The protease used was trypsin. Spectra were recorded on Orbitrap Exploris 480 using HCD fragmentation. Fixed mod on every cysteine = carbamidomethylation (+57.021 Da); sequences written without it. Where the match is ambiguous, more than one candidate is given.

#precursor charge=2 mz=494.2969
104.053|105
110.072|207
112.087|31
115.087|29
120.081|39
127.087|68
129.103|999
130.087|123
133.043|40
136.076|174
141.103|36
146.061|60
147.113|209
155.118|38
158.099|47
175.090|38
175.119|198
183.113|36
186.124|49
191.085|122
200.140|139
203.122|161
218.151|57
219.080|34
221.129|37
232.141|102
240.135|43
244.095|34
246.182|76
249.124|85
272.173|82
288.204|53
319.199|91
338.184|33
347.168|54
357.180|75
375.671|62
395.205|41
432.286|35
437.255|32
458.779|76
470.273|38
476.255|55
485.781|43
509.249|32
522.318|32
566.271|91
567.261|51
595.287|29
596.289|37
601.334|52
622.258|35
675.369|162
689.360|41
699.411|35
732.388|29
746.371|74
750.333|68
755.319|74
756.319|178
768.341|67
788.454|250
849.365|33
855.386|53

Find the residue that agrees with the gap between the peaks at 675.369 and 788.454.
The interval measures 113.085 and matches leucine or isoleucine (L/I), residue mass 113.084.

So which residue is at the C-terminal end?
That is lysine (K).

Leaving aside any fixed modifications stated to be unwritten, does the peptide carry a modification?
Nope.

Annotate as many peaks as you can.
y1 147.113
y2 218.151
y3 319.199
y4 432.286
y6 675.369
y7 788.454
y8++ 458.779
b2 200.140
y1-H2O 129.103
y1-NH3 130.087
b2-NH3 183.113
prec-NH3++ 485.781
int. INE 357.180

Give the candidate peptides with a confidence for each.
AKINEITAK, confident